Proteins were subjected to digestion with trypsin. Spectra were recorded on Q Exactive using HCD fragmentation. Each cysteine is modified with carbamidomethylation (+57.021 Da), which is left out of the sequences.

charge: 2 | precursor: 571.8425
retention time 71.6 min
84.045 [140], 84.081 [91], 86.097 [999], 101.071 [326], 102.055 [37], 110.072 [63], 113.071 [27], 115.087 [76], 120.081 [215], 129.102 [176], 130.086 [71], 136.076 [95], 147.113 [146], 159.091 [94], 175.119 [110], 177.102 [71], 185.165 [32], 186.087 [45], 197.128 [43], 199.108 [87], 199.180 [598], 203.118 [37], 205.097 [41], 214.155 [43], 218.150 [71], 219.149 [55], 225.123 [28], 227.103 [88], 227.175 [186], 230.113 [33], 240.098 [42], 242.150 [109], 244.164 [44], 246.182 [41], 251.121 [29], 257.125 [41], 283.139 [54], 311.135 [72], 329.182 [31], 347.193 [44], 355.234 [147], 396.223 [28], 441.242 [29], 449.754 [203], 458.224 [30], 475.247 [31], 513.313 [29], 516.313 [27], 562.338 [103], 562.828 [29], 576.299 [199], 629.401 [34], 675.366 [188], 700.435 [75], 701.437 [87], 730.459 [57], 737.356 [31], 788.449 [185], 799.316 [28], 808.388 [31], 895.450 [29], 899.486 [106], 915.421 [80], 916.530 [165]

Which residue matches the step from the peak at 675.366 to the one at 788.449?
gap=113.083; residue=leucine or isoleucine (L/I); residue mass=113.084

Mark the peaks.
m/z 84.045: imm. E-H2O
m/z 84.081: imm. K-NH3
m/z 86.097: imm. L/I
m/z 101.071: imm. Q
m/z 102.055: imm. E
m/z 129.102: y1-H2O
m/z 130.086: y1-NH3
m/z 147.113: y1
m/z 199.180: a2
m/z 214.155: internal LQ-CO
m/z 218.150: y2
m/z 227.175: b2
m/z 230.113: internal TQ
m/z 242.150: internal LQ
m/z 329.182: y3-H2O
m/z 347.193: y3
m/z 355.234: b3
m/z 449.754: y8-H2O++
m/z 458.224: y4-NH3
m/z 475.247: y4
m/z 576.299: y5
m/z 675.366: y6
m/z 788.449: y7
m/z 899.486: y8-NH3

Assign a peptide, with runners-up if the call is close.
LLQLVTQEAK
Estimated probability: 99%

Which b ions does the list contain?
b2 and b3.

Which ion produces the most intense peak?
m/z 86.097: imm. L/I, the immonium ion of leucine or isoleucine.

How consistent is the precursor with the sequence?
The calculated m/z equals 571.8426; accordingly, the error equals -0.2 ppm.

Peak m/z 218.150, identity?
You are looking at y2 at m/z 218.150, which corresponds to the last 2 residues (AK), charge 1+.